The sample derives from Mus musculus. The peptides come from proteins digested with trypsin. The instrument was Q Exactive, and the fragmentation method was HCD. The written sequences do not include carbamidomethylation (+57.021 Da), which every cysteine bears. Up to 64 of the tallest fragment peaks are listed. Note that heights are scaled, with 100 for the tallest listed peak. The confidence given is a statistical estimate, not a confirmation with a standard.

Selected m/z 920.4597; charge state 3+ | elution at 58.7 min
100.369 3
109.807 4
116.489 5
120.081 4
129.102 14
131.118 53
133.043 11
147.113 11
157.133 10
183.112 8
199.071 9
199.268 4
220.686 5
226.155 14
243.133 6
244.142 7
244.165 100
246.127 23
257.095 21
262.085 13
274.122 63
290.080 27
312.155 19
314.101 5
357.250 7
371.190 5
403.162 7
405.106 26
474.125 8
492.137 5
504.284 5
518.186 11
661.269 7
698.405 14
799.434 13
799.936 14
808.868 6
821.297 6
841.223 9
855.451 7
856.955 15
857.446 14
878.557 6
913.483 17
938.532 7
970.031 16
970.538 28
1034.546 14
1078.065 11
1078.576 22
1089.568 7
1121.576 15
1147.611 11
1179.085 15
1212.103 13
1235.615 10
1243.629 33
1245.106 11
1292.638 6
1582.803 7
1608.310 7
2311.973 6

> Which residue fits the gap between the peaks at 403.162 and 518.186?
A gap of 115.024 fits aspartate (D), residue mass 115.027.

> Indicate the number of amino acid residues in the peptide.
24 residues long.

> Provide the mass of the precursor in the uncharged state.
2758.357 Da, from (m/z − 1.00728) × 3.

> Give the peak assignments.
y(1) at 147.11, y(2) at 244.17, y(3) at 357.25, y(4) at 504.28, y(12)^2 at 698.41, y(14)^2 at 799.43, y(15)^2 at 856.96, y(16)^2 at 913.48, y(17)^2 at 970.03, y(18)^2 at 1034.55, y(19)^2 at 1078.07, y(20)^2 at 1121.58, y(21)^2 at 1179.09, y(22)^2 at 1243.63, b(2) at 274.12, b(3) at 403.16, b(4) at 518.19, b(7) at 821.30, y(1)-H2O at 129.10, y(2)-H2O at 226.16, a(2) at 246.13, internal EL at 243.13, internal CE-CO at 262.09, internal CE at 290.08, internal CED at 405.11, internal CEDS at 492.14, C(cam) immonium at 133.04, y(14)^2+i at 799.94, y(17)^2+i at 970.54, y(19)^2+i at 1078.58

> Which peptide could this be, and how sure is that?
* ICEDSSELLDSDALNRPLNIM[Oxidation]IPK (confidence 0.99)